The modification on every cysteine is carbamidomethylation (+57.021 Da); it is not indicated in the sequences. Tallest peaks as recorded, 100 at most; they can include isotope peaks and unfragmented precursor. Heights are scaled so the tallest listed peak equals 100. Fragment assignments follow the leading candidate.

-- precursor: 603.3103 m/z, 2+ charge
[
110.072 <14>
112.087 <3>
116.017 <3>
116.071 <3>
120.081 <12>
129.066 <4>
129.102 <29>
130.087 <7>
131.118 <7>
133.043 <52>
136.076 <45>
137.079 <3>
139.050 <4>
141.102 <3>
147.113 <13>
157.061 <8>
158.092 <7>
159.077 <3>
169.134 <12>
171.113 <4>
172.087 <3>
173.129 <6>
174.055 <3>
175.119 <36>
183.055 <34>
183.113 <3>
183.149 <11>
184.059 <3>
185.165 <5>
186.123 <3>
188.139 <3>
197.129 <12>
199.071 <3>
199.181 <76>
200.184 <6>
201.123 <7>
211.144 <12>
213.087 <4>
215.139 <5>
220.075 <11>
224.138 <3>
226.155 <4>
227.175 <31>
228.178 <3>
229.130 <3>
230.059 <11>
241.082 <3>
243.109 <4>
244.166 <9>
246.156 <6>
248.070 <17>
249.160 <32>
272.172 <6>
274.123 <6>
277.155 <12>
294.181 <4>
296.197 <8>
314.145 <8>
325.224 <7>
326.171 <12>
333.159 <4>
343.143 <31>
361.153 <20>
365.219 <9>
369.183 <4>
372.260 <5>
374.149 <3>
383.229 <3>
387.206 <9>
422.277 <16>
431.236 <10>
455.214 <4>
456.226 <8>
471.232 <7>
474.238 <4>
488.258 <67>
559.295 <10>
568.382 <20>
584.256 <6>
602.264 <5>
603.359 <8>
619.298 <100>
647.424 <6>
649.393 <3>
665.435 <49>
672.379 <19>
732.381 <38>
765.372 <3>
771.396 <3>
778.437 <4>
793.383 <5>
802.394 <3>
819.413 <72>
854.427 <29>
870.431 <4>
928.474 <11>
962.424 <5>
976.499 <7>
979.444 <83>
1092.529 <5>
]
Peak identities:
y1 +R 175.119
y2 +A 246.156
y4 +GQ 431.236
y5 +G 488.258
y6 +M 619.298
y7 +I 732.381
y8 +S 819.413
y9 +C 979.444
y10 +L 1092.529
b2 +LL 227.175
b3 +C 387.206
b4 +S 474.238
y1-17 158.092
y2-17 229.130
y5-17 471.232
y8-17 802.394
y9-17 962.424
b4-18 456.226
a2 199.181
internal-SI-28 173.129
internal-SI-18 183.113
internal-SI 201.123
internal-CS-28 220.075
internal-CS-18 230.059
internal-GGQ 243.109
internal-CS 248.070
internal-LC 274.123
internal-GGQA 314.145
internal-LCS-18 343.143
internal-LCS 361.153
internal-MGGQ 374.149
imm R-17 112.087
imm C(cam) 133.043
a2 13C 200.184
b2 13C 228.178
Best hit: LLCSIMGGQAR
Posterior probability: 0.99
PTMs: only the fixed ones; Formula: C49H88N16O15S2; Error: +0.3 ppm; Order not fixed by the main ion series: G8-Q9

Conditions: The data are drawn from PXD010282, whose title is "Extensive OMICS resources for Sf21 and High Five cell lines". The study covers Spodoptera frugiperda and Trichoplusia ni. Conditions of this sample: strain: Sf21; material: cells; extract: tryptic peptides, high pH reversed-phase prefractionated; method: MaxQuant Andromeda peak list, HCD FTMS. The sample was digested using trypsin. Where isotope peaks gave a fragment's charge, it was converted to its singly charged m/z.